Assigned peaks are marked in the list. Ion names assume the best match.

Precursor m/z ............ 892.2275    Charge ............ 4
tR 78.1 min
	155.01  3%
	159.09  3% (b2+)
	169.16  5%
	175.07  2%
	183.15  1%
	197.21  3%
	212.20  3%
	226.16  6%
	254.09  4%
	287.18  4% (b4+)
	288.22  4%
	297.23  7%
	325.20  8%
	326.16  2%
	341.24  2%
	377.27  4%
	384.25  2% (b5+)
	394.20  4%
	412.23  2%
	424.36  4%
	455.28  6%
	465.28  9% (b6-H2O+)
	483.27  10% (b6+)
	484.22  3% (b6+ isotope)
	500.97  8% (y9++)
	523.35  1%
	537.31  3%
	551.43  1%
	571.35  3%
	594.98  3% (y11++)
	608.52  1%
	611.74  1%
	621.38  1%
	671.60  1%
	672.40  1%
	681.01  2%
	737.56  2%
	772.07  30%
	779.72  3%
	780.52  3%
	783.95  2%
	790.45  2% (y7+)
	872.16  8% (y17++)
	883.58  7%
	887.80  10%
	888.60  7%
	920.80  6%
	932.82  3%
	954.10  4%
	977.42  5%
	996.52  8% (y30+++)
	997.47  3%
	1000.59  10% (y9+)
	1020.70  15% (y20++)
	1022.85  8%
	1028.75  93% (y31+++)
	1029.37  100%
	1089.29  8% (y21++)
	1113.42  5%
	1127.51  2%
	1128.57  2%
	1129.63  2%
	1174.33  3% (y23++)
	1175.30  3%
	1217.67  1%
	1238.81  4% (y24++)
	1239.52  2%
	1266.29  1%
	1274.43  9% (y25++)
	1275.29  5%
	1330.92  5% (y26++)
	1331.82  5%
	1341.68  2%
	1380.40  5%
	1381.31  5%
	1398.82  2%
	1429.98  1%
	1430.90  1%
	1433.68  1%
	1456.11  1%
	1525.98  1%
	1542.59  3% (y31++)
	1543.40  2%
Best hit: ASAGPVPGAVVIAEGLHPSLPSPTGN[Deamidated]STPLGTSKEIR, highly likely
Formula: C156H257N43O52 | Calculated monoisotopic mass: 3564.8788 Da | Matched intensity: 39% | Bonds covered: 15 of 36 | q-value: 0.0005 | Source protein: TBC1 domain family member 10B (Tbc1d10b, Q8BHL3) | Location: 672-708 | Protein's organism: Mus musculus

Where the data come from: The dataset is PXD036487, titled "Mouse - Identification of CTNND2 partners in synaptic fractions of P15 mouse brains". Species sampled: Mus musculus. Conditions of this sample: strain: Swiss; material: brain synaptic membrane fraction; time: postnatal day 15. Proteolysis was carried out with trypsin. Acquisition: HCD on Orbitrap Fusion. Expect fragment mass errors of up to 0.5 m/z.